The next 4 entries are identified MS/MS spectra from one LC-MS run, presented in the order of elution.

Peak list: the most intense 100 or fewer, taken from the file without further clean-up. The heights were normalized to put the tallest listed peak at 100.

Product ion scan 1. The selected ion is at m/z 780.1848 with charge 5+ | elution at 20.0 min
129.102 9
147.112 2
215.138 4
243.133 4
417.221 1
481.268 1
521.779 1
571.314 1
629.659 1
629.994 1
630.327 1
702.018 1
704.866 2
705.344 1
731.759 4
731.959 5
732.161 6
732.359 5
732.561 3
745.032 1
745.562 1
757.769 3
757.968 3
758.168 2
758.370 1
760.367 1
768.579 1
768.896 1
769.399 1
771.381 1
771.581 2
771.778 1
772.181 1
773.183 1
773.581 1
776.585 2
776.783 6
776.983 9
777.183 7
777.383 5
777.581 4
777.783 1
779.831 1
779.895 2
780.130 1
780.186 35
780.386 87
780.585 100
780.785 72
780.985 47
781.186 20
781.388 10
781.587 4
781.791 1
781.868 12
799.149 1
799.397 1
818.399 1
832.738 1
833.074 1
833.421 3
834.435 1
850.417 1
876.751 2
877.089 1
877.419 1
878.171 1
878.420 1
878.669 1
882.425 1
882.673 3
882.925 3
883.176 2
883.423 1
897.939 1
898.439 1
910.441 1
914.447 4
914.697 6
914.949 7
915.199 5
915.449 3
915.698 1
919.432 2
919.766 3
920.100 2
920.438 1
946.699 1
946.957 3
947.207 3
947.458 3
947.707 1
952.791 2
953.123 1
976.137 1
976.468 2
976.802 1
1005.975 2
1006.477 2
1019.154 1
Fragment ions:
ion	m/z
y1+	147.11
y6+	705.34
y7++	417.22
y8++	481.27
y13++	704.87
y14++	768.90
y16++	897.94
y18++	1005.98
y22+++	832.74
y24+++	919.43
y26+++	976.14
y32^5	731.76
b2+	243.13
b9++	521.78
b10++	571.31
b16+++	629.66
y1-H2O+	129.10
a2+	215.14
parent-H2O^5	776.59
parent-NH3^5	776.78
parent^5	780.19
b16+++ 13C	629.99
b16+++ 13C2	630.33
y32^5 13C	731.96
y32^5 13C2	732.16
y32^5 13C3	732.36
y14++ 13C	769.40
parent-NH3^5 13C	776.98
parent-NH3^5 13C2	777.18
parent-NH3^5 13C3	777.38
parent^5 13C	780.39
parent^5 13C2	780.59
parent^5 13C3	780.79
y22+++ 13C	833.07
y16++ 13C	898.44
y24+++ 13C	919.77
y24+++ 13C2	920.10
y24+++ 13C3	920.44
y26+++ 13C	976.47
y26+++ 13C2	976.80
y18++ 13C	1006.48
Rank 1: IEKEQSKQAVEMKNDKSEEEQSSSSVKKDETNVK 0.99
Intensity explained: 67% | Organism: Homo sapiens | Neutral mass: 3895.888 Da

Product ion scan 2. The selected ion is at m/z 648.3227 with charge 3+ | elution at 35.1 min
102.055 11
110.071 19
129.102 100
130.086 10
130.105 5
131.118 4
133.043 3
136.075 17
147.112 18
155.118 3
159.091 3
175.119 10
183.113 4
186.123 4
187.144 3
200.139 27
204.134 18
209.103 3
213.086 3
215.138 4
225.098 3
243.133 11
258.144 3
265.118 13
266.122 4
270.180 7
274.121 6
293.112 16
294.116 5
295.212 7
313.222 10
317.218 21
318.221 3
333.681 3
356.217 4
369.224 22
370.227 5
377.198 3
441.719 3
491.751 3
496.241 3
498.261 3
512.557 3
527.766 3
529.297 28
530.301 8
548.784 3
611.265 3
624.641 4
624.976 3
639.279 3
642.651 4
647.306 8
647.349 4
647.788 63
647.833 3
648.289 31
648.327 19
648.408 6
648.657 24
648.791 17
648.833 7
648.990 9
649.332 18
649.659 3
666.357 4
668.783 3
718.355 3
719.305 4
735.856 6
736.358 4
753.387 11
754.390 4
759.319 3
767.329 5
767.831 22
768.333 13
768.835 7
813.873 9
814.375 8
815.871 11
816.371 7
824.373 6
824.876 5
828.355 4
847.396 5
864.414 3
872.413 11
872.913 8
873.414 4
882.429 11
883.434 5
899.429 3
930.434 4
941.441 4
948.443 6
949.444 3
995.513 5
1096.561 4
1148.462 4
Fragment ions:
ion	m/z
y1+	147.11
y2+	204.13
y3+	317.22
y5+	529.30
y6+	666.36
y6++	333.68
y7+	753.39
y7++	377.20
y8+	882.43
y8++	441.72
y9+	995.51
y9++	498.26
y10+	1096.56
y10++	548.78
y14++	735.86
y15++	815.87
y16++	872.41
y17+++	624.64
b2+	200.14
b3+	313.22
b7+	718.36
b8+	847.40
b9+	948.44
b15++	813.87
y1-H2O+	129.10
y1-NH3+	130.09
y2-H2O+	186.12
y8-H2O+	864.41
b2-NH3+	183.11
b3-H2O+	295.21
b9-H2O+	930.43
parent-NH3+++	642.65
internal TL-CO	187.14
internal PD	213.09
internal TL	215.14
internal SH	225.10
internal LE	243.13
internal LC[Carbamidomethyl]	274.12
imm. E	102.06
imm. H	110.07
imm. C(cam)	133.04
y1-H2O+ 13C	130.11
y3+ 13C	318.22
y5+ 13C	530.30
y17+++ 13C	624.98
y14++ 13C	736.36
y7+ 13C	754.39
b15++ 13C	814.38
y15++ 13C	816.37
y16++ 13C	872.91
y16++ 13C2	873.41
y8+ 13C	883.43
b9+ 13C	949.44
Rank 1: AKLC[Carbamidomethyl]SSAETLESHPDIGK 0.99
Intensity explained: 53% | Organism: Homo sapiens | Neutral mass: 1941.946 Da

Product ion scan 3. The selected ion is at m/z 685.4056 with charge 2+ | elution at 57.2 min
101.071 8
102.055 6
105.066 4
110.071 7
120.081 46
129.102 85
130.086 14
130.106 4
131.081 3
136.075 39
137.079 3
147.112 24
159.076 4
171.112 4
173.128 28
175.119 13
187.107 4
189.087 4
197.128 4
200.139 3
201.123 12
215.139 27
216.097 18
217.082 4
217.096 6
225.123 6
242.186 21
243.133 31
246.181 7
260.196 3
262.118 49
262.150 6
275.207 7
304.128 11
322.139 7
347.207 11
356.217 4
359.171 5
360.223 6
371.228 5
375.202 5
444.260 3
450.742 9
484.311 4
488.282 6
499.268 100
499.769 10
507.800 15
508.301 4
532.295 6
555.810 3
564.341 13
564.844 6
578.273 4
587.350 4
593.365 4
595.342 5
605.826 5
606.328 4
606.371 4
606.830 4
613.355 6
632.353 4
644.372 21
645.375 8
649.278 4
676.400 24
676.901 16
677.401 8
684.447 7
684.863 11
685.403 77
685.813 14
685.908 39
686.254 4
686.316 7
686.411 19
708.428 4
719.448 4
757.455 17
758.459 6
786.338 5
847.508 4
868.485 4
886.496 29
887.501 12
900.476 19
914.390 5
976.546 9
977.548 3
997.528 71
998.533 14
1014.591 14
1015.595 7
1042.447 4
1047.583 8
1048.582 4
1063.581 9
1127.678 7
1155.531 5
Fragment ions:
ion	m/z
y1+	147.11
y2+	246.18
y3+	360.22
y4+	488.28
y5+	587.35
y6+	644.37
y7+	757.46
y8+	886.50
y9+	1014.59
y9++	507.80
y10+	1127.68
y10++	564.34
b2+	243.13
b3+	356.22
b4+	484.31
b5+	613.36
y1-H2O+	129.10
y1-NH3+	130.09
y8-H2O+	868.49
b2-H2O+	225.12
b5-H2O+	595.34
b6-H2O+	708.43
a1+	102.06
a2+	215.14
parent-H2O++	676.40
parent++	685.40
internal LKE	371.23
imm. Q	101.07
y1-H2O+ 13C	130.11
y9++ 13C	508.30
y10++ 13C	564.84
y6+ 13C	645.38
parent-H2O++ 13C	676.90
parent-H2O++ 13C2	677.40
parent++ 13C	685.91
parent++ 13C2	686.41
y7+ 13C	758.46
y8+ 13C	887.50
y9+ 13C	1015.60
Rank 1: EILKEIGVQNVK 0.99
Intensity explained: 46% | Organism: Homo sapiens | Neutral mass: 1368.797 Da

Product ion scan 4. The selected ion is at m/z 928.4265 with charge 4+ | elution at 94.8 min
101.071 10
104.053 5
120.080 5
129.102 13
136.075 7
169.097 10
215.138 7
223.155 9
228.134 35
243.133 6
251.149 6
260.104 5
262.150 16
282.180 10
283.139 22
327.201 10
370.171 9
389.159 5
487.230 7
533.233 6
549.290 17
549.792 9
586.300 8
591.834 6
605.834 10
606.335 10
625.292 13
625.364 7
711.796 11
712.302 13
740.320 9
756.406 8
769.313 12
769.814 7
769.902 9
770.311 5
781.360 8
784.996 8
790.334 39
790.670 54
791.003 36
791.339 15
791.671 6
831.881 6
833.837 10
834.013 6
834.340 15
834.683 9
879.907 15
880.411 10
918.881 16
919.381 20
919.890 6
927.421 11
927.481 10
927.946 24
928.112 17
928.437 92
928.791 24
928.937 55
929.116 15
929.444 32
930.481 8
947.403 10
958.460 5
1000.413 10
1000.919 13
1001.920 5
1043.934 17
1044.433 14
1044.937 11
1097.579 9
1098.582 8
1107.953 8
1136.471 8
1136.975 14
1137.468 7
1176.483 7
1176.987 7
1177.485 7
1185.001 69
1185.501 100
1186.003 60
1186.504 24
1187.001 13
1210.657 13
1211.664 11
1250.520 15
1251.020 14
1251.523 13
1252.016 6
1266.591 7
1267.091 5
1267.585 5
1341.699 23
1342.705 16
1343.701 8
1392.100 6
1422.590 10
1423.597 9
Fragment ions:
ion	m/z
y2+	262.15
y5+	625.29
y6+	740.32
y12+	1422.59
y12++	711.80
y13++	769.31
y14++	833.84
y16++	918.88
y17++	1000.41
y18++	1043.93
y19++	1107.95
y20++	1136.47
y21++	1185.00
y21+++	790.33
y22++	1250.52
y22+++	834.01
b2+	228.13
b3+	327.20
b4+	487.23
b5+	586.30
b10+	1097.58
b10++	549.29
b11+	1210.66
b11++	605.83
b12+	1341.70
y21-NH3++	1176.48
internal PA	169.10
internal LE-CO	215.14
internal LE	243.13
internal VC[Carbamidomethyl]	260.10
internal PAI	282.18
internal PGQ	283.14
internal PGQS	370.17
internal PGQSY	533.23
imm. Q	101.07
imm. M	104.05
imm. F	120.08
imm. Y	136.08
b10++ 13C	549.79
b11++ 13C	606.34
y12++ 13C	712.30
y13++ 13C	769.81
y13++ 13C2	770.31
y21+++ 13C	790.67
y21+++ 13C2	791.00
y21+++ 13C3	791.34
y22+++ 13C	834.34
y16++ 13C	919.38
y16++ 13C2	919.89
y17++ 13C	1000.92
y18++ 13C	1044.43
y18++ 13C2	1044.94
b10+ 13C	1098.58
y20++ 13C	1136.98
y20++ 13C2	1137.47
y21-NH3++ 13C	1176.99
y21-NH3++ 13C2	1177.49
y21++ 13C	1185.50
y21++ 13C2	1186.00
y21++ 13C3	1186.50
b11+ 13C	1211.66
y22++ 13C	1251.02
y22++ 13C2	1251.52
y22++ 13C3	1252.02
b12+ 13C	1342.71
b12+ 13C2	1343.70
y12+ 13C	1423.60
Rank 1: LNVC[Carbamidomethyl]VSKQPAIMPGQSYGLEDGSC[Carbamidomethyl]SYKDFSESR with an M+1 precursor 0.90
Intensity explained: 69% | Organism: Homo sapiens | Neutral mass: 3709.677 Da (M+1 peak)

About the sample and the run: The specimen is from Homo sapiens. The sample: method: strong cation exchange fractionation; extract: strong cation exchange peptide fraction; fraction: SCX fraction 5. The enzyme used for digestion was trypsin. Frag. method: HCD.